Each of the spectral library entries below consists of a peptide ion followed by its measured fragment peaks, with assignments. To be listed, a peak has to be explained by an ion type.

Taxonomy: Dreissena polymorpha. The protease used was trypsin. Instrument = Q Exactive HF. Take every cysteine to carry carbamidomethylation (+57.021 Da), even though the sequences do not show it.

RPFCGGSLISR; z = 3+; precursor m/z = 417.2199
    112.087;131 imm. R-17
    120.081;684 imm. F
    133.043;277 imm. C(cam)
    145.061;46 int GS
    157.109;47 y1-18
    158.093;132 y1-17
    173.128;166 int SL-28
    175.119;733 y1
    183.113;51 int SL-18
    201.123;174 int SL
    245.124;194 y2-17
    254.161;564 b2
    262.151;591 y2
    357.224;45 y3-18
    373.235;49 a3
    375.234;999 y3
    383.221;61 b3-18
    401.230;366 b3
    488.321;337 y4
    575.350;164 y5
    614.361;45 y6-18
    618.287;56 b5
    632.374;142 y6
    671.385;147 y7-18
    675.298;215 b6
    689.395;207 y7
    744.320;144 b7-18
    762.336;207 b7
    847.423;61 a8
    875.421;44 b8
ID confidence: confident

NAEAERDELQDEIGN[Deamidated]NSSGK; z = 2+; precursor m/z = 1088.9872
    204.134;245 y2
    291.165;652 y3
    378.196;327 y4
    475.217;166 y5-17
    492.239;777 y5
    607.265;433 y6
    664.286;730 y7
    786.338;140 b7
    906.417;232 y9
    915.369;195 b8
    1021.433;155 y10
    1028.464;440 b9
    1079.978;396 prec-18(2+)
    1080.459;236 prec-17(2+)
    1156.526;237 b10
    1271.538;999 b11
    1400.590;871 b12
    1485.683;152 a13
    1513.675;520 b13
    1570.695;207 b14
    1685.732;811 b15
ID confidence: confident